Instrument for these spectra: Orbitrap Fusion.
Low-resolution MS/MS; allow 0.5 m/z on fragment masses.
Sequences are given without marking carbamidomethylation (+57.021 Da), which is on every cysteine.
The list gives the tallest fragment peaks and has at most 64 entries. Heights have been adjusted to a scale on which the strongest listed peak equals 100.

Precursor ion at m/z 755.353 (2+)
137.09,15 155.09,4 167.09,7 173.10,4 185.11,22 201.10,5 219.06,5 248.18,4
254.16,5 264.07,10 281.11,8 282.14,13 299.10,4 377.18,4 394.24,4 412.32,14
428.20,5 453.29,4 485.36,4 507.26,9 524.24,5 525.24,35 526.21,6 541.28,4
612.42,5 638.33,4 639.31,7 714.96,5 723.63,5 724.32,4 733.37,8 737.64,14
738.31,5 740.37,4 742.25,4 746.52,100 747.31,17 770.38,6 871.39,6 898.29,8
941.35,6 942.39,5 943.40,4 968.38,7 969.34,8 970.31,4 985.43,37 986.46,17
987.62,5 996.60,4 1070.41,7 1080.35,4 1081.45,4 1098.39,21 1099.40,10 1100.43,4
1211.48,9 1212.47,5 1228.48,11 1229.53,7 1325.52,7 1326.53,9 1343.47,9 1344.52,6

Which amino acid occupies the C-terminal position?
Residue: arginine (R).

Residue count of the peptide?
Number of residues: 12.

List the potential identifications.
R[Label:13C(6)15N(4)]DQDNMQAELNR[Label:13C(6)15N(4)] - 0.99

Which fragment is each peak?
y1-H2O (167.09); y1 (185.11); a2 (254.16); b2-H2O (264.07); y2-H2O (281.11); b2 (282.14); y2 (299.10); y3-H2O (394.24); y3 (412.32); b4-H2O (507.26); y4-NH3 (524.24); b4 (525.24); b4 iso1 (526.21); y4 (541.28); y5 (612.42); b5 (639.31); y6 (740.37); a6 (742.25); prec-H2O++ (746.52); b6 (770.38); y7 (871.39); b7 (898.29); a8 (941.35); y8-NH3 (968.38); b8 (969.34); b8 iso1 (970.31); y8 (985.43); y8 iso1 (986.46); a9 (1070.41); b9-H2O (1080.35); b9-NH3 (1081.45); b9 (1098.39); b9 iso1 (1099.40); b10 (1211.48); b10 iso1 (1212.47); y10 (1228.48); y10 iso1 (1229.53); y11-NH3 (1326.53); y11 (1343.47); y11 iso1 (1344.52)

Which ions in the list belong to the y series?
y1, y2, y3, y4, y5, y6, y7, y8, y10 and y11.

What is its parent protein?
Kinesin-1 heavy chain (KIF5B, P33176), residues 465 to 476.